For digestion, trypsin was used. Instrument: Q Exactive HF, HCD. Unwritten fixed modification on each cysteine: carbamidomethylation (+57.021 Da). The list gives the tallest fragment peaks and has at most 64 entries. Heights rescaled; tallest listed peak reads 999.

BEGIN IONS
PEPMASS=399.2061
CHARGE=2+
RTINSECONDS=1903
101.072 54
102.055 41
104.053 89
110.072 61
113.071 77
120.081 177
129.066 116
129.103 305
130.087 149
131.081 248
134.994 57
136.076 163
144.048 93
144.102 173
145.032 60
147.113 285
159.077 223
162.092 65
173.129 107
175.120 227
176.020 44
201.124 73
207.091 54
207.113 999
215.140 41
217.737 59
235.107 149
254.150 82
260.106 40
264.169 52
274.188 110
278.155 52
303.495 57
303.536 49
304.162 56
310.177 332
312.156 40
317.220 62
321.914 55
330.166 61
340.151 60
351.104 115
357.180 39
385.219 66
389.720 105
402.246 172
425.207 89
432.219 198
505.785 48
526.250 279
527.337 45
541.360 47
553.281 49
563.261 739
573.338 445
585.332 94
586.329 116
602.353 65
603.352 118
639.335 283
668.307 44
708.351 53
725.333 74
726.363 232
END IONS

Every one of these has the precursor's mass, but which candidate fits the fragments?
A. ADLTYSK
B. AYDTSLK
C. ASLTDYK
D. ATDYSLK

C; ASLTDYK. Count the b and y ions that match: 2 for A, 3 for B, 7 for C and 2 for D.

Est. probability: 0.99
Fragment ions:
y1	147.113
y2	310.177
y3	425.207
y4	526.250
y5	639.335
y6	726.363
b2	159.077
y1-H2O	129.103
y1-NH3	130.087
y6-H2O	708.351
b3-H2O	254.150
a2	131.081
int LTD-H2O	312.156
int LTD	330.166
immonium Y	136.076